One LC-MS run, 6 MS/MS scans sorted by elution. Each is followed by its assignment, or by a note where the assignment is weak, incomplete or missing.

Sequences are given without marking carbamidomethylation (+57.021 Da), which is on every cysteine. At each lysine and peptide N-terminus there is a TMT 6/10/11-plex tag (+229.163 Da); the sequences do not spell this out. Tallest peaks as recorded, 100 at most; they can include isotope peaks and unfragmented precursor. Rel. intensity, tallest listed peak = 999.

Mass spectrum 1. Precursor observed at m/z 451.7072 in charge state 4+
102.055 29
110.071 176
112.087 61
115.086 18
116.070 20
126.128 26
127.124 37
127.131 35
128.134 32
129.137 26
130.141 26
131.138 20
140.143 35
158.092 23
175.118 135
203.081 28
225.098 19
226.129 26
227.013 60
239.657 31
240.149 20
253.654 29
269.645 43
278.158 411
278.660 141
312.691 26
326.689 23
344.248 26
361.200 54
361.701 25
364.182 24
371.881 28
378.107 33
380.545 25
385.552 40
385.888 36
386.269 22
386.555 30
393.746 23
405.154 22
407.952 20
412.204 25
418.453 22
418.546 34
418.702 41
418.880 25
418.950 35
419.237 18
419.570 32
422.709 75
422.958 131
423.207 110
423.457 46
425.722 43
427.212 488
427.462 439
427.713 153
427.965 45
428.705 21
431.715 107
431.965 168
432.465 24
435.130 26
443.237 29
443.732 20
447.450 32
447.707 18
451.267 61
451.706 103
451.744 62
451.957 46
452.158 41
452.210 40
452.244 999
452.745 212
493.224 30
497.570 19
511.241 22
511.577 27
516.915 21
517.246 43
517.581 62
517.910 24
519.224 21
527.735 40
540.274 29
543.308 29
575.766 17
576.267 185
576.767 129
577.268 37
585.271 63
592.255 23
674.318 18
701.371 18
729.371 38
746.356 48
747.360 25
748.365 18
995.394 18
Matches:
#1 RHES[Phospho]EEGDSHRR (99%)
Mods: phosphorylation on S4
Stretches of unproven order: H2-E3, G7-D8, S9-R11
Fragment annotation:
Imm-E	102.06
Imm-H	110.07
Imm-R-NH3	112.09
tag reporter	126.13
tag reporter	127.12
tag reporter	127.13
tag reporter	128.13
tag reporter	129.14
tag reporter	130.14
tag reporter	131.14
y1-NH3	158.09
y1	175.12
SH internal	225.10
y3-NH3 2+	226.13
b2-NH3 2+	253.65
y4-NH3 2+	269.65
y4 2+	278.16
y4 2+ isotope	278.66
b3 2+	326.69
b4-H3PO4 2+	361.20
b4-H3PO4 2+ isotope	361.70
y6 2+	364.18
b1	386.27
b5-H3PO4 2+	425.72
precursor-H3PO4 4+	427.21
precursor-H3PO4 4+ isotope	427.46
precursor-H3PO4 4+ 2nd isotope	427.71
precursor-H3PO4 4+ 3rd isotope	427.97
y7 2+	428.71
precursor-NH3 4+	447.45
precursor 4+	451.71
precursor 4+ isotope	451.96
precursor 4+ 2nd isotope	452.21
y8 2+	493.22
y9-H3PO4 2+	527.74
b8-H3PO4 2+	576.27
b8-H3PO4 2+ isotope	576.77
b8-H3PO4 2+ 2nd isotope	577.27
y10-H3PO4 2+	592.26

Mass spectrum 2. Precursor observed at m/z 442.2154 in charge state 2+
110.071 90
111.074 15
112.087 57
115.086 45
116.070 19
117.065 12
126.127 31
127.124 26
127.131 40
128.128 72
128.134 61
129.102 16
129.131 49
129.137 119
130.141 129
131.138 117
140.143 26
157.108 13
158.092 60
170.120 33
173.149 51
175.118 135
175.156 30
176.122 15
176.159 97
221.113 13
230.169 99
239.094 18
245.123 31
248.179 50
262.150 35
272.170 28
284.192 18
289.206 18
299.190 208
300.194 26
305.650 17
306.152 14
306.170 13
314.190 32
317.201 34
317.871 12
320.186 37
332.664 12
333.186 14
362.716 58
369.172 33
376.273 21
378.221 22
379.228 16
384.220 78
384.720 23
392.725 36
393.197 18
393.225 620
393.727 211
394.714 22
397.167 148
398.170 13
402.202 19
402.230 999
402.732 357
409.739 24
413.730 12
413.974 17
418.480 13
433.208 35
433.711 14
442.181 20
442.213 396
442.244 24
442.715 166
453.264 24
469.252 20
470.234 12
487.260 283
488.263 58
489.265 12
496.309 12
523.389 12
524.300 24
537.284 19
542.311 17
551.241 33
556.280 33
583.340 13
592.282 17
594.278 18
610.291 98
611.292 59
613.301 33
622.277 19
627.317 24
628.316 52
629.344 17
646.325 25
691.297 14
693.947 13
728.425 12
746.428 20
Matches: no confident match

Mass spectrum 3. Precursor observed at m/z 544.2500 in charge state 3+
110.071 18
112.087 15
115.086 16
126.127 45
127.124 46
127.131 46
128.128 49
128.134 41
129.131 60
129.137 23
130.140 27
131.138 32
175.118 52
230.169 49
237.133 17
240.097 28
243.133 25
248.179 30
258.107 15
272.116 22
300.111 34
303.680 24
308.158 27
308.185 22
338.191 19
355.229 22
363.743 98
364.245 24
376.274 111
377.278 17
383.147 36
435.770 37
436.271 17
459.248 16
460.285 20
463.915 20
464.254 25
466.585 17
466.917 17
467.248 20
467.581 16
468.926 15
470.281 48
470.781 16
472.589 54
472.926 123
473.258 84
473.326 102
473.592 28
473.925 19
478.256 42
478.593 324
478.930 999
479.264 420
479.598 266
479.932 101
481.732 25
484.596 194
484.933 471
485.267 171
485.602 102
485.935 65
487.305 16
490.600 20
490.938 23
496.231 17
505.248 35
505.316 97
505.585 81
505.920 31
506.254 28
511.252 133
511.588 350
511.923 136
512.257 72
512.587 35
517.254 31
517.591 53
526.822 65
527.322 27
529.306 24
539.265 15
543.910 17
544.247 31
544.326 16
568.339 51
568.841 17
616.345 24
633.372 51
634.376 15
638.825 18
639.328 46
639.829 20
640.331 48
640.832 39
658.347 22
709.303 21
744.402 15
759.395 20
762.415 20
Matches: no reliable match

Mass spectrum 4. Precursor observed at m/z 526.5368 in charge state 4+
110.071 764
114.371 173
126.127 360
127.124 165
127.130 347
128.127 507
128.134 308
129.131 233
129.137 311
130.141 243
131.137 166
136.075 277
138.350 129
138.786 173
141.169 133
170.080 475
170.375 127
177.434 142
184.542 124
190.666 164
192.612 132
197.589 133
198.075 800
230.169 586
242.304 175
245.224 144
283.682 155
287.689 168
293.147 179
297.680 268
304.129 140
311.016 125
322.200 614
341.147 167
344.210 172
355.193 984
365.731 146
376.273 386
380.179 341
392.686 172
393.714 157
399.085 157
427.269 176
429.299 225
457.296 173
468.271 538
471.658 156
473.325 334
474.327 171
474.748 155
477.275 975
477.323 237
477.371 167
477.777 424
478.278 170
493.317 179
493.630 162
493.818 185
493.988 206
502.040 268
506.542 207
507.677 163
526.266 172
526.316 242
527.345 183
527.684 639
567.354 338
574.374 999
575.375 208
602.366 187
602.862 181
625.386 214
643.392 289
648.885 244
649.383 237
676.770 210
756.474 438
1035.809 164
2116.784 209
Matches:
#1 NIHDYFSKS[Phospho]PK (60%)
#2 NIHDYFS[Phospho]KSPK (20%)
The doubt is over which residue is modified.
Fragment annotation for the leading candidate:
Imm-H	110.07
tag reporter	126.13
tag reporter	127.12
tag reporter	127.13
tag reporter	128.13
tag reporter	128.13
tag reporter	129.13
tag reporter	129.14
tag reporter	130.14
tag reporter	131.14
Imm-Y	136.08
whole tag	230.17
b3 2+	297.68
b1	344.21
b4 2+	355.19
y1	376.27
a2	429.30
b2	457.30
y2	473.33
y2 isotope	474.33
y5-H3PO4 2+	493.82
precursor-H3PO4 4+	502.04
y6-H3PO4 2+	567.35
y7-H3PO4 2+	648.89
y7-H3PO4 2+ isotope	649.38

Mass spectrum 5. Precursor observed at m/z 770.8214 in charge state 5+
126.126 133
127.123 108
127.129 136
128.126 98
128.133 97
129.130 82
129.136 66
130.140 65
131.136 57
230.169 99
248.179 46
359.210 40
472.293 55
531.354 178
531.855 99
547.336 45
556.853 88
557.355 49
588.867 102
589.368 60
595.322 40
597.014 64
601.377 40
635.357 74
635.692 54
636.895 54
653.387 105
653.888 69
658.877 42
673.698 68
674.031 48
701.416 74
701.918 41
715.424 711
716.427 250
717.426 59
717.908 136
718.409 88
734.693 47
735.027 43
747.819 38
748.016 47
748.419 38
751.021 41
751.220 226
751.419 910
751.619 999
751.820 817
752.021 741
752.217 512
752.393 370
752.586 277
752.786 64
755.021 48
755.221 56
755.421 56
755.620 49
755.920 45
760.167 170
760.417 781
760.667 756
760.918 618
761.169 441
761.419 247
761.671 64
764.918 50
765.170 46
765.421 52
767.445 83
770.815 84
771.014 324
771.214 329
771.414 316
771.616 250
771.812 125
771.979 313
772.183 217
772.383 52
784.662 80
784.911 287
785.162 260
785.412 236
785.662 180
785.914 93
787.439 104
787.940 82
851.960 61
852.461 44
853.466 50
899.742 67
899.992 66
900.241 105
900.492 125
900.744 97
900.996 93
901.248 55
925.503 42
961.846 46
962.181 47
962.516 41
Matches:
#1 EIPVSKPLVES[Phospho]NDDKDKEDPAGGGK (70%)
#2 EIPVS[Phospho]KPLVESNDDKDKEDPAGGGK (20%)
The doubt is over which residue is modified.
Fragment annotation for the leading candidate:
tag reporter	126.13
tag reporter	127.12
tag reporter	127.13
tag reporter	128.13
tag reporter	128.13
tag reporter	129.13
tag reporter	129.14
tag reporter	130.14
tag reporter	131.14
whole tag	230.17
b1	359.21
b2	472.29
y4	547.34
b6 2+	556.85
b6 2+ isotope	557.36
y11 3+	597.01
y12 3+	635.36
y12 3+ isotope	635.69
y9 2+	658.88
y13 3+	673.70
y13 3+ isotope	674.03
y6	715.42
y6 isotope	716.43
y6 2nd isotope	717.43
precursor-H3PO4 5+	751.22
precursor-H3PO4 5+ isotope	751.42
precursor-H3PO4 5+ 2nd isotope	751.62
precursor-H3PO4 5+ 3rd isotope	751.82
precursor 5+	770.82
precursor 5+ isotope	771.01
precursor 5+ 2nd isotope	771.21
precursor 5+ 3rd isotope	771.41

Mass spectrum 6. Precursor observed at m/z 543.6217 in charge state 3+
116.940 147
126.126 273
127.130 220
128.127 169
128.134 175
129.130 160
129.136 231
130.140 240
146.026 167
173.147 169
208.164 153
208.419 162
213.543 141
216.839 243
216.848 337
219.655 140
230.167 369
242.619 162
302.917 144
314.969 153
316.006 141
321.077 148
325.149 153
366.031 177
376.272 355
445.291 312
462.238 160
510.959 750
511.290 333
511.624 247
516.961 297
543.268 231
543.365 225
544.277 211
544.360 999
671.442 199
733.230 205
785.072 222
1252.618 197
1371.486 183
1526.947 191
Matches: not identified

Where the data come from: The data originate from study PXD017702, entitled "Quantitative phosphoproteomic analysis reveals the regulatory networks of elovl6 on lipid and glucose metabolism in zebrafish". Sample species: Danio rerio. Recorded for this sample: material: liver; extract: IMAC phosphopeptide enrichment; tmt mix: wild type and elovl6 knockout livers. The proteins were cleaved with trypsin. Acquired on Q Exactive Plus with HCD.